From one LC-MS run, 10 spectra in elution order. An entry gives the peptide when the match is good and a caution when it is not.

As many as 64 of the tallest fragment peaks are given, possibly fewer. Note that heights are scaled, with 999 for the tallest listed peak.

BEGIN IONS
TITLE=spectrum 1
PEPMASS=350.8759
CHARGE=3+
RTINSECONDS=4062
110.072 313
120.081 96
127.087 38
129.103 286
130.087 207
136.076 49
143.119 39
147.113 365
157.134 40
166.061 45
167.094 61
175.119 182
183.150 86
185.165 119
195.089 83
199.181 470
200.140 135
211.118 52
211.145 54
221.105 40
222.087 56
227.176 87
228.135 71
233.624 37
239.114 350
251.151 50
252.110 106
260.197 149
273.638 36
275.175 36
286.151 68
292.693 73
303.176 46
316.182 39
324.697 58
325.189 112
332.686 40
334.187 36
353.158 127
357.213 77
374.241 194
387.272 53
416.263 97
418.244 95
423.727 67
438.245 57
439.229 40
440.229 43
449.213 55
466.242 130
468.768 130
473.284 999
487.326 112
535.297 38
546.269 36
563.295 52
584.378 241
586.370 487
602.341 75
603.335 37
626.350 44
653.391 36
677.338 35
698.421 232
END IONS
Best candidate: LTHNPLNLK at M+1 (prob. 99%)
Share of listed intensity explained: 41%
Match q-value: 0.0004
Assigned peaks:
110.072: Imm-H
129.103: y1-H2O
130.087: y1-NH3
147.113: y1
233.624: b4 2+
260.197: y2
273.638: b5-NH3 2+
292.693: y5 2+
325.189: int(NPL)
334.187: b3-H2O
353.158: int(THN)
357.213: y3-NH3
374.241: y3
418.244: y7 2+
438.245: a4
439.229: int(NPLN)
449.213: b4-NH3
466.242: b4
468.768: y8 2+
487.326: y4
535.297: a5
546.269: b5-NH3
563.295: b5
584.378: y5
698.421: y6

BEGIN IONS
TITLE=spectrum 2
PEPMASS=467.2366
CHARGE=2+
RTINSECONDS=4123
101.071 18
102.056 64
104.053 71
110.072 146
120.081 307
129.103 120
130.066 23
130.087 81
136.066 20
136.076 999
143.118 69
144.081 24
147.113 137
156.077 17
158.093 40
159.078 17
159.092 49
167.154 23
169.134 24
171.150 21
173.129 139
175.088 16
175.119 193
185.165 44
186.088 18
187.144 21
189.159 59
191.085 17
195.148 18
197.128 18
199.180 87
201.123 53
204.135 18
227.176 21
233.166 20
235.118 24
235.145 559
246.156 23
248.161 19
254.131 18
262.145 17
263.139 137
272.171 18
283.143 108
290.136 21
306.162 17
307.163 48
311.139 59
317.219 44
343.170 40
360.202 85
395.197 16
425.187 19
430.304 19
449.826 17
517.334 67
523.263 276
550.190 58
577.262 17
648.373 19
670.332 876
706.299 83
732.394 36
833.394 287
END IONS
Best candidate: VYFYNAR at M+1 (prob. 99%)
Share of listed intensity explained: 66%
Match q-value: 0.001
Assigned peaks:
120.081: Imm-F
136.076: Imm-Y
158.093: y1-NH3
175.119: y1
186.088: int(NA)
235.145: a2
246.156: y2
263.139: b2
283.143: int(YF-CO)
311.139: int(YF)
343.170: y3-NH3
360.202: y3
523.263: y4
670.332: y5
833.394: y6

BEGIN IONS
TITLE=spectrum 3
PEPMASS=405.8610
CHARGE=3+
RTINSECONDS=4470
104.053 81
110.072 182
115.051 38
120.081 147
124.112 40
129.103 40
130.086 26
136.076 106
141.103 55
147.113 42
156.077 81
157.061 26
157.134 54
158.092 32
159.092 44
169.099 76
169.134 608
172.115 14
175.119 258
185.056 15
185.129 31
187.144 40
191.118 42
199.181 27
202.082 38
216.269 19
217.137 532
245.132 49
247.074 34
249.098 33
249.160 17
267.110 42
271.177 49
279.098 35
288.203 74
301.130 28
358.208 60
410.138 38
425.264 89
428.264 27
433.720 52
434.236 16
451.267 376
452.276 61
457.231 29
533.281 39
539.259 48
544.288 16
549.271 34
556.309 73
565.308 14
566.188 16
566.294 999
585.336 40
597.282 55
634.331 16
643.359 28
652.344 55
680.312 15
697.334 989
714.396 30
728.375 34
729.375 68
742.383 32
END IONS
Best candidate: SNTGNWMHIR (prob. 95%)
Share of listed intensity explained: 16%
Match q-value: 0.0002
Assigned peaks:
104.053: Imm-M
110.072: Imm-H
158.092: y1-NH3
159.092: Imm-W
175.119: y1
185.056: b2-NH3
202.082: b2
271.177: y2-NH3
288.203: y2
425.264: y3
457.231: y7 2+
556.309: y4
742.383: y5

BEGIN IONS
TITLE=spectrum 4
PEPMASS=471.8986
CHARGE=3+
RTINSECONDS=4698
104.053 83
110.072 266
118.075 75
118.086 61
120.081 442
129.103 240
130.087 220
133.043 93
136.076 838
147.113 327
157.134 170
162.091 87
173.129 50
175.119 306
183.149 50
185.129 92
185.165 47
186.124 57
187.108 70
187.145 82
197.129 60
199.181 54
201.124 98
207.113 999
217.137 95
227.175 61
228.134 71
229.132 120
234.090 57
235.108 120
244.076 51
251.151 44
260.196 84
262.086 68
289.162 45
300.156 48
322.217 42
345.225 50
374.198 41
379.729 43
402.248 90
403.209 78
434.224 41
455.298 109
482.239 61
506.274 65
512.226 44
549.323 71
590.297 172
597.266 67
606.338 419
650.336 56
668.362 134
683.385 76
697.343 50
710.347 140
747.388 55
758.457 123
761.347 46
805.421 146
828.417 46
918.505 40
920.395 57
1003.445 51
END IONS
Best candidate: SFC(cam)TIHSTGYLK (prob. 99%)
Share of listed intensity explained: 54%
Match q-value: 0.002
Assigned peaks:
110.072: Imm-H
120.081: Imm-F
129.103: y1-H2O
130.087: y1-NH3
133.043: Imm-C(cam)
136.076: Imm-Y
147.113: y1
207.113: a2
234.090: int(C(cam)T-CO)
235.108: b2
244.076: int(C(cam)T-H2O)
251.151: int(IH)
260.196: y2
262.086: int(C(cam)T)
512.226: int(C(cam)TIH)
590.297: y10 2+
668.362: y6
805.421: y7
918.505: y8

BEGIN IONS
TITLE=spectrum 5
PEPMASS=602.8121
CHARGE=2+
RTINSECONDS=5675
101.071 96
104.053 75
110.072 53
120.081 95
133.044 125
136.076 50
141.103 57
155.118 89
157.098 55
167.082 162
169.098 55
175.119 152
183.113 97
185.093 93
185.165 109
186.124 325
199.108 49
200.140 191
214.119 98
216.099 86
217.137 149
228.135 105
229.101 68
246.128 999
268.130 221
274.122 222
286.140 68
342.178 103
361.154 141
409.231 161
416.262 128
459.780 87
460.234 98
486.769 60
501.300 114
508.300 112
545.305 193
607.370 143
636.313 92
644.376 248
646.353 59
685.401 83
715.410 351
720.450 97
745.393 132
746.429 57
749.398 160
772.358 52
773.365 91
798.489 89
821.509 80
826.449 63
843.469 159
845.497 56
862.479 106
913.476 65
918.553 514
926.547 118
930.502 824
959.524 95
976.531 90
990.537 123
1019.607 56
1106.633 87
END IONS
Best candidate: C(cam)LSQAVEGLAR at M+1 (prob. 99%)
Share of listed intensity explained: 44%
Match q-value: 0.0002
Assigned peaks:
101.071: Imm-Q
133.044: a1
175.119: y1
246.128: a2
268.130: int(VEG-H2O)
274.122: b2
286.140: int(VEG)
361.154: b3
416.262: y4
545.305: y5
644.376: y6
715.410: y7
826.449: y8-NH3
843.469: y8
913.476: y9-NH3
930.502: y9

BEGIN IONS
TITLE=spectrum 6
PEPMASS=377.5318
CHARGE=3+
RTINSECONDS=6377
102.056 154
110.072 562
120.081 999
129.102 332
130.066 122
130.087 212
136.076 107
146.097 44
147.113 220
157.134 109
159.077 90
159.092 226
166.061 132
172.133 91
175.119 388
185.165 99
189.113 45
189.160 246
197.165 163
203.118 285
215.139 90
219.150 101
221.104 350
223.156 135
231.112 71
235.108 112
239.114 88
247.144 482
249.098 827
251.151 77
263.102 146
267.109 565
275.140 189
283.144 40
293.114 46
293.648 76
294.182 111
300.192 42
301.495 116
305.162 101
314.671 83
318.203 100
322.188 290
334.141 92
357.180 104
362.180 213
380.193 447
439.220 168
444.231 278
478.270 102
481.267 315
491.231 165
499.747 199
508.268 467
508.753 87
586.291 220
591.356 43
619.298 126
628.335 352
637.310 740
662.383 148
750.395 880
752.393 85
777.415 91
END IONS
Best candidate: IEHIEWFR at M+1 (prob. 99%)
Share of listed intensity explained: 59%
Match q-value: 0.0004
Assigned peaks:
102.056: Imm-E
110.072: Imm-H
120.081: Imm-F
159.092: Imm-W
175.119: y1
215.139: a2
223.156: int(HI-CO)
239.114: int(EH-CO)
247.144: b4 2+
249.098: int(EH-H2O)
251.151: int(HI)
267.109: int(EH)
305.162: y2-NH3
322.188: y2
362.180: b3-H2O
380.193: b3
444.231: y6 2+
499.747: y7-H2O 2+
508.268: y3
508.753: y7 2+
619.298: y4-H2O
637.310: y4
750.395: y5

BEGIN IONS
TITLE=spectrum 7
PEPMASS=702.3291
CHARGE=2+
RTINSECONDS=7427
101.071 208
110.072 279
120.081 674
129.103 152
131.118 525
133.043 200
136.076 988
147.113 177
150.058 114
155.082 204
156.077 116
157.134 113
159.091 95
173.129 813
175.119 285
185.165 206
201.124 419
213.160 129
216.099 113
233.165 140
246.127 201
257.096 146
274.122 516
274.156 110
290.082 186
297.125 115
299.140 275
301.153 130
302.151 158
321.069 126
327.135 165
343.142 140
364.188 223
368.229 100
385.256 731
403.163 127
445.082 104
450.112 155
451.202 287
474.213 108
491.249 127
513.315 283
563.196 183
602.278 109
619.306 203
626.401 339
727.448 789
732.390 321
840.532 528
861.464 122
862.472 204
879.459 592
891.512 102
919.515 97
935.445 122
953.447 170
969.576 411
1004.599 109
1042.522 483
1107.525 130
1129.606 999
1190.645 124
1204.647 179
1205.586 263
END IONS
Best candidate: LLDHMQNTPGFM (prob. 40%); other (prob. 60%)
Assigned peaks:
101.071: Imm-Q
110.072: Imm-H
120.081: Imm-F
150.058: y1
297.125: y2
451.202: y4
935.445: b8-H2O
953.447: b8
1107.525: b10

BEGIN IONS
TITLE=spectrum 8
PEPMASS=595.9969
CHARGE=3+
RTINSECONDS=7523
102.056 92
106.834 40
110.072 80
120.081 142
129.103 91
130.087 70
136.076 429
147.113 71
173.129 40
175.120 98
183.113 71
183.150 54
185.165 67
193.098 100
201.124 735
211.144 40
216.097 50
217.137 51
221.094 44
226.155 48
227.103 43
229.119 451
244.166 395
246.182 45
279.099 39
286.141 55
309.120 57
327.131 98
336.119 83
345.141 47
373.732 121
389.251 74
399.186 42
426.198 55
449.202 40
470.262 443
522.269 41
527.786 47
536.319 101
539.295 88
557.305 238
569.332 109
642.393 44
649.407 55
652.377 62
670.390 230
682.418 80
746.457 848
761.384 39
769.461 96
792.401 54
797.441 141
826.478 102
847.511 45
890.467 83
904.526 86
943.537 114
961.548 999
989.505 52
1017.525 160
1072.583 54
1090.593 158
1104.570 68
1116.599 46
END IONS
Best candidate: K(cam)GVNTLVGYDLVPEPK (prob. 65%); (cam)-KGVNTLVGYDLVPEPK (prob. 5%); other (prob. 30%)
Localization is not certain.
Assigned peaks under the best match:
102.056: Imm-E
129.103: y1-H2O
130.087: y1-NH3
136.076: Imm-Y
147.113: y1
226.155: y2-H2O
244.166: y2
336.119: int(GYD)
449.202: int(GYDL)
470.262: y4
539.295: b5-H2O
557.305: b5
569.332: y5
642.393: a6
652.377: b6-H2O
670.390: b6
682.418: y6
769.461: b7
797.441: y7
826.478: b8
1017.525: y9
1104.570: b10
1116.599: y10

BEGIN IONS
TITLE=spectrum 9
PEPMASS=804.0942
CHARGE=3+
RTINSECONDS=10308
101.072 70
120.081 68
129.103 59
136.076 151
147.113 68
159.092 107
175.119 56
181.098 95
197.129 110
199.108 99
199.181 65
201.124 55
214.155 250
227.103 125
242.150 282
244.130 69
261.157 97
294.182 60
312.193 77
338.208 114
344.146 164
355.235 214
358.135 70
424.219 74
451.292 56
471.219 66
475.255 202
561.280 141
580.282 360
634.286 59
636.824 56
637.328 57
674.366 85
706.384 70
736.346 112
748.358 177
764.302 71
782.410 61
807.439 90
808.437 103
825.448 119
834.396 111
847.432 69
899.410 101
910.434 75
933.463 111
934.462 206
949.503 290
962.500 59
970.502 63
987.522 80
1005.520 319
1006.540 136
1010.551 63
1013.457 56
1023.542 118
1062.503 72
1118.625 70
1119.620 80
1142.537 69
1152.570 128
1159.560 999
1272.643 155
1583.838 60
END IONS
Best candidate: QLLLQNDPTLLPEVC(cam)LHYNK at M+2 (prob. 99%)
Share of listed intensity explained: 66%
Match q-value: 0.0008
Assigned peaks:
101.072: a1
129.103: y1-H2O
136.076: Imm-Y
147.113: y1
181.098: int(PT-H2O)
199.108: int(PT)
214.155: a2
227.103: int(PE)
242.150: b2
244.130: y2-NH3
261.157: y2
294.182: int(PTL-H2O)
312.193: int(PTL)
338.208: b3-NH3
355.235: b3
358.135: int(QND)
424.219: y3
451.292: b4-NH3
471.219: int(LQND)
561.280: y4
580.282: y9 2+
636.824: y10 2+
637.328: y10 2+ iso1
674.366: y5
736.346: int(PEVC(cam)LH)
807.439: b7-H2O
808.437: b7-H2O iso1
825.448: b7
834.396: y6
933.463: y7
934.462: y7 iso1
1023.542: b9
1062.503: y8
1118.625: b10-H2O
1119.620: b10-H2O iso1
1142.537: y9-NH3
1159.560: y9
1272.643: y10
1583.838: y13

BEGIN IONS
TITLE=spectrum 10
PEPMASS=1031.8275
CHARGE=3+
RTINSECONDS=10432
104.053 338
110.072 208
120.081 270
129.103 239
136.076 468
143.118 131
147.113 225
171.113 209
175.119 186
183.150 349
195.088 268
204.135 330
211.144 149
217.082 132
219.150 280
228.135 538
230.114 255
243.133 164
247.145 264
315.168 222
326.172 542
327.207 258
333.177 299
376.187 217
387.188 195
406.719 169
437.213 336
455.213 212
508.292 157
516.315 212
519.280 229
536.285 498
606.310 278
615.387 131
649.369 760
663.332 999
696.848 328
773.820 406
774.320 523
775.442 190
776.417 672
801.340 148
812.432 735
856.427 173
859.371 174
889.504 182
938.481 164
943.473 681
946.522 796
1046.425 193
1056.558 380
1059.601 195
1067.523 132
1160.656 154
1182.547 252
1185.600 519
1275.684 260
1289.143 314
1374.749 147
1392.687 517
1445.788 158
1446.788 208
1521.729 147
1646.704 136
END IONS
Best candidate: VFEMAESHDPTMN(deam)GVAVDTLGILGSSVEGK at M+2 (prob. 90%)
Share of listed intensity explained: 42%
Assigned peaks:
104.053: Imm-M
110.072: Imm-H
120.081: Imm-F
129.103: y1-H2O
147.113: y1
204.135: y2
219.150: a2
228.135: int(GVA)
247.145: b2
315.168: y3-H2O
333.177: y3
376.187: b3
387.188: int(AVDT)
519.280: y5
606.310: y6
663.332: y7
776.417: y8
859.371: b16 2+
889.504: y9
946.522: y10
1046.425: b9
1059.601: y11
1160.656: y12
1275.684: y13
1374.749: y14
1445.788: y15
1446.788: y15 iso1

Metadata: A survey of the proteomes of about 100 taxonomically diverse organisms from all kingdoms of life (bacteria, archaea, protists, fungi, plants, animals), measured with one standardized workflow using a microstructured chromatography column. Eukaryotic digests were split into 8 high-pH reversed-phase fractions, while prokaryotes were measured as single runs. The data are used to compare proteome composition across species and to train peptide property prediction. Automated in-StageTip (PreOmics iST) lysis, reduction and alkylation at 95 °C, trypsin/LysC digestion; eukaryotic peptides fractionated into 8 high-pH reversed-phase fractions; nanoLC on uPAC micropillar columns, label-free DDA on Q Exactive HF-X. Recorded for this sample: organism: Gallus gallus; fraction: high-pH fraction 7. The digest was prepared with trypsin. Fragmentation mode: HCD.